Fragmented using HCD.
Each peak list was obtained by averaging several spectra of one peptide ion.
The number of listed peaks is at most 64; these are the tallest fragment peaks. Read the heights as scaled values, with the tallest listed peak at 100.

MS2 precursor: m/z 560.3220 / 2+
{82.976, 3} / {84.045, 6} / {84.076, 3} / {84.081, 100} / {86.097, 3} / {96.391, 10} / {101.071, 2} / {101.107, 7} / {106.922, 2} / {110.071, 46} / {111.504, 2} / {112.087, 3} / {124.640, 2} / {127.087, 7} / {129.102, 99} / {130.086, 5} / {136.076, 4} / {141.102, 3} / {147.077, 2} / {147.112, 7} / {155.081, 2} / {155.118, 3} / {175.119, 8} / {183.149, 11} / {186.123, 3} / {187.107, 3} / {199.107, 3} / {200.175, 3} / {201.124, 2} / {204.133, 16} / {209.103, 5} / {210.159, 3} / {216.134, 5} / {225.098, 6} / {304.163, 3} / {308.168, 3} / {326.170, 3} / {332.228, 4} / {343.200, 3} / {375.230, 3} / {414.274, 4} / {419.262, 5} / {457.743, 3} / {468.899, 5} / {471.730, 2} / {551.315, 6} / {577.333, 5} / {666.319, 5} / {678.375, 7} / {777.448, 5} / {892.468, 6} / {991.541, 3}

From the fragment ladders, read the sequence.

The neutral mass is 1118.629 Da for the 2+ precursor at m/z 560.3220.

Take water plus a proton (19.018) as the start and read the y series from the C-terminus:
y1 147.112: +128.094 = K
y2 204.133: +57.021 = G
y3 332.228: +128.095 = K
y4 419.262: +87.034 = S
y6 577.333: +158.071 = tentatively A + S, or G + T, order unknown
y7 678.375: +101.042 = T
y8 777.448: +99.073 = V
y9 892.468: +115.020 = D
y10 991.541: +99.073 = V
Difference between MH+ and the last y ion: 128.10 = K

Result: KVDVT<158.071>SKGK, incomplete where a mass is shown.

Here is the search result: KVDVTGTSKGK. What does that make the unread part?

Gap 158.071 -> GT (158.069)
The whole peptide comes to 1118.630 Da, against 1118.629 measured.

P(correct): 0.99
Ion assignments:
immonium K-NH3	84.081
y1-H2O	129.102
y2	204.133
a1	101.107
y1	147.112
y7	678.375
y9	892.468
p-H2O^2	551.315
y4	419.262
y1-NH3	130.086
y8	777.448
y6	577.333
y3	332.228
a2	200.175
y10	991.541
b3-NH3	326.170
y2-NH3	187.107
b2-H2O	210.159
y2-H2O	186.123
b3	343.200